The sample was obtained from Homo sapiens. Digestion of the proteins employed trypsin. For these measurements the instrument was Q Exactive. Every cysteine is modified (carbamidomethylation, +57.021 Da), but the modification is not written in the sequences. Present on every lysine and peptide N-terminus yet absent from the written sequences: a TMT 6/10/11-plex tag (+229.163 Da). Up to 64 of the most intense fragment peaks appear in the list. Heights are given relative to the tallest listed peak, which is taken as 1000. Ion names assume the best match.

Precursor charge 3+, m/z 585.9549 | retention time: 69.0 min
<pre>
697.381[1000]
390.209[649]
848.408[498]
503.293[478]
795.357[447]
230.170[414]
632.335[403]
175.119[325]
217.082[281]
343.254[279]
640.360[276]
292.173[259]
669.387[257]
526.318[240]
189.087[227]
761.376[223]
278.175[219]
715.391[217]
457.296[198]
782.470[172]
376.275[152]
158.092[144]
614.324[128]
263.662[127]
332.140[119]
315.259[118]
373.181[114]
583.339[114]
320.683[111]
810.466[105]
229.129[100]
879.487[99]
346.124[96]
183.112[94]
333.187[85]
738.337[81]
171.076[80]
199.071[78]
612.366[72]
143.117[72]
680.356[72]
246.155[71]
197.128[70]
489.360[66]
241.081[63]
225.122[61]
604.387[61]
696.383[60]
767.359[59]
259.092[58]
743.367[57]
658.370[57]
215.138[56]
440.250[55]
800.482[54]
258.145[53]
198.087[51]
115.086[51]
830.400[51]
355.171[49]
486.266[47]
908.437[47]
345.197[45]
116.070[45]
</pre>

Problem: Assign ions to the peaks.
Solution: 175.12 (y1 +R); 246.16 (y2 +A); 333.19 (y3 +S); 390.21 (y4 +G); 503.29 (y5 +L); 632.34 (y6 +E); 761.38 (y7 +E); 848.41 (y8 +S); 343.25 (b1 +L); 457.30 (b2 +N); 738.34 (b5 +S[+79.9663]GG); 795.36 (b6 +G); 908.44 (b7 +L); 158.09 (y1-NH3); 229.13 (y2-NH3); 373.18 (y4-NH3); 486.27 (y5-NH3); 614.32 (y6-H2O); 743.37 (y7-H2O); 830.40 (y8-H2O); 526.32 (b3-H3PO4); 583.34 (b4-H3PO4); 640.36 (b5-H3PO4); 697.38 (b6-H3PO4); 810.47 (b7-H3PO4); 315.26 (a1); 767.36 (a6); 189.09 (internal SE-CO); 199.07 (internal SE-H2O); 217.08 (internal SE); 241.08 (internal EE-H2O); 258.15 (internal GLS); 259.09 (internal EE); 346.12 (internal SEE); 230.17 (cleaved tag)

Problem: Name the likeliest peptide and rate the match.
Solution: LNS[+79.9663]GGGLSEELGSAR, probability 0.99

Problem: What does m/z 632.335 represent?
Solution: The ion y6 gives the peak at m/z 632.335; it corresponds to the last 6 residues (ELGSAR), charge 1+.

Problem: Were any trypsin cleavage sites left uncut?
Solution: No missed sites.

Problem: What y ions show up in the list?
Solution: y1, y2, y3, y4, y5, y6, y7 and y8.